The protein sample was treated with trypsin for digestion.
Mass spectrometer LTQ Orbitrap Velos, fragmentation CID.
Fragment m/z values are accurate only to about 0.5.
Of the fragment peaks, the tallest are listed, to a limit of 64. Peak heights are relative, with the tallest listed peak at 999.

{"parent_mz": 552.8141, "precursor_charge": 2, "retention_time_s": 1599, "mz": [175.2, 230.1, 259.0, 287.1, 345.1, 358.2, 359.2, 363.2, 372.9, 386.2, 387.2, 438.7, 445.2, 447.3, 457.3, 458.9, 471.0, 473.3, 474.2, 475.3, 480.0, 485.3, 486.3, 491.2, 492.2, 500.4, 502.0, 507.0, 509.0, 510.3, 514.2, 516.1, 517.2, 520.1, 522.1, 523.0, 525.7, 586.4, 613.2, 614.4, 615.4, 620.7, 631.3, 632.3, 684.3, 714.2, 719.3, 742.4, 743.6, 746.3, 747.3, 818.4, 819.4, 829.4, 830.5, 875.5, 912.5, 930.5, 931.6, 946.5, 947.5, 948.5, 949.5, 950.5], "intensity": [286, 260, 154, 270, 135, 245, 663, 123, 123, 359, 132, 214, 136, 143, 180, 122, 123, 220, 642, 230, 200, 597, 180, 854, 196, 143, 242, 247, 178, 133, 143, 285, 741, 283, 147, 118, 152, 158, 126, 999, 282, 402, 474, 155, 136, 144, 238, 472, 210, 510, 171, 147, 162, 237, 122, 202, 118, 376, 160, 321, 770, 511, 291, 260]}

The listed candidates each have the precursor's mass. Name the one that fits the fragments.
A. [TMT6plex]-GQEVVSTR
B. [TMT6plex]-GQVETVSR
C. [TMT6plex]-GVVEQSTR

Result: C, [TMT6plex]-GVVEQSTR.

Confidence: very high
Fragment annotation:
175.2: y1+
363.2: y3+
491.2: y4+
719.3: y6+
818.4: y7+
287.1: b1+
386.2: b2+
485.3: b3+
614.4: b4+
742.4: b5+
829.4: b6+
930.5: b7+
473.3: y4-H2O+
912.5: b7-H2O+
358.2: a2+
457.3: a3+
586.4: a4+
387.2: b2+ isotope
486.3: b3+ isotope
492.2: y4+ isotope
615.4: b4+ isotope
743.6: b5+ isotope
830.5: b6+ isotope
931.6: b7+ isotope